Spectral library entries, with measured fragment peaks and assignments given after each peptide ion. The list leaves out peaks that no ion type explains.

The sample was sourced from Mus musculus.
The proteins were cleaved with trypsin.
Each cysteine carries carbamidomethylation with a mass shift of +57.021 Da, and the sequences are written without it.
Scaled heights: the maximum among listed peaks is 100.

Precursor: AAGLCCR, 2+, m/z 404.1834
101.071;7 int. AG-CO, 115.087;50 a2, 129.066;8 int. AG, 133.043;4 C(cam) immonium, 143.081;31 b2, 143.118;22 int. GL-CO, 158.092;9 y1-NH3, 171.112;6 int. GL, 175.119;41 y1, 200.103;12 b3,
304.636;5 y4^2+, 318.123;6 y2-NH3, 335.150;8 y2, 478.154;6 y3-NH3, 495.180;61 y3, 608.265;15 y4, 648.255;4 y5-NH3, 665.285;100 y5
Match confidence: 99%